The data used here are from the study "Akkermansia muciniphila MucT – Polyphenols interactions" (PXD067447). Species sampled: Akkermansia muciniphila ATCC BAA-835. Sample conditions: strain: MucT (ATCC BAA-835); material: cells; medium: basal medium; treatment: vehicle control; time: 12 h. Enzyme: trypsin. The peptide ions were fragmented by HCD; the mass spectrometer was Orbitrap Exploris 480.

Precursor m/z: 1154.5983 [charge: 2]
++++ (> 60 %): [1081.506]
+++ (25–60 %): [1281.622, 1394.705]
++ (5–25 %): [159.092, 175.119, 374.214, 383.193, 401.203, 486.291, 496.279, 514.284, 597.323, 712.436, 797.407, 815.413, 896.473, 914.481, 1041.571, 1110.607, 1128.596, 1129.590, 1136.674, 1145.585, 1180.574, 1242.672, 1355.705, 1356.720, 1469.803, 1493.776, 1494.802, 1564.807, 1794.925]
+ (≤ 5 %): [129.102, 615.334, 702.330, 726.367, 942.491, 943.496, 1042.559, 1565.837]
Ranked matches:
- LGETITEAVITVPAYFNDAQR: 99%
Molecular formula: C103H162N26O34
Matched intensity: 71%
Backbone bonds with an ion: 11 of 20
Source protein: Chaperone protein DnaK (dnaK, B2UKV6)
Protein positions: 133-153
Protein's organism: Akkermansia muciniphila
Residues the ladder does not order: L1-T4, P13-D18, A19-Q20
Ion assignments:
* 175.12 = y(1)
* 374.21 = y(3)
* 1081.51 = y(9)
* 1180.57 = y(10)
* 1281.62 = y(11)
* 1394.71 = y(12)
* 1493.78 = y(13)
* 1564.81 = y(14)
* 401.20 = b(4)
* 514.28 = b(5)
* 615.33 = b(6)
* 815.41 = b(8)
* 914.48 = b(9)
* 383.19 = b(4)-H2O
* 496.28 = b(5)-H2O
* 597.32 = b(6)-H2O
* 726.37 = b(7)-H2O
* 797.41 = b(8)-H2O
* 896.47 = b(9)-H2O
* 1110.61 = b(11)-H2O
* 486.29 = a(5)
* 1145.59 = parent-H2O(2+)